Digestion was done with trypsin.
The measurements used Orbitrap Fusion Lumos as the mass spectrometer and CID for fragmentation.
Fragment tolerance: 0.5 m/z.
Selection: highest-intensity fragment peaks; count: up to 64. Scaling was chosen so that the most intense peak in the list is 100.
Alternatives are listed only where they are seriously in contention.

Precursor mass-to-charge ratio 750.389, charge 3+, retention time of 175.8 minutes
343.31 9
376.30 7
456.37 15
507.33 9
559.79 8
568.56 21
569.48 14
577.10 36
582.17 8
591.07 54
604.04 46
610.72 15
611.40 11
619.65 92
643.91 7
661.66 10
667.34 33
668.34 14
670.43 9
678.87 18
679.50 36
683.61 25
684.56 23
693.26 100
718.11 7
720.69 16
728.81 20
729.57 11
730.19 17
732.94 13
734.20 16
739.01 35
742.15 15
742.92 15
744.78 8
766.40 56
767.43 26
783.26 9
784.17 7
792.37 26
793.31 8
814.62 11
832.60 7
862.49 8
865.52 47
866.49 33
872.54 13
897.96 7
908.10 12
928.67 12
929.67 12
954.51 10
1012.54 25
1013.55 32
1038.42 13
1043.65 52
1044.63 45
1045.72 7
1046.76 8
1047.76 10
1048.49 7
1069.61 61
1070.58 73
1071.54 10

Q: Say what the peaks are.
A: 507.33 y4, 667.34 y5 +C[Carbamidomethyl], 766.40 y6 +V, 865.52 y7 +V, 1012.54 y8 +F, 1069.61 y9 +G, 604.04 y10(2+) +H, 661.66 y11(2+) +D, 343.31 b1 +[TMT6plex]-L, 456.37 b2 +I, 683.61 b4 +LN, 814.62 b5 +M, 928.67 b6 +N, 1043.65 b7 +D, 591.07 b8(2+) +H, 619.65 b9(2+) +G, 693.26 b10(2+) +F, 1038.42 b16(2+), 744.78 prec-18(3+), 668.34 y5 M+1, 767.43 y6 M+1, 866.49 y7 M+1

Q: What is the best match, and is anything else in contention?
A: [TMT6plex]-LILNMNDHGFVVC[Carbamidomethyl]AFNR
ID confidence: 0.99
Other contenders: none close

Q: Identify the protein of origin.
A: 6-phosphogluconate dehydrogenase, decarboxylating (PGD, P52209), residues 18 to 34.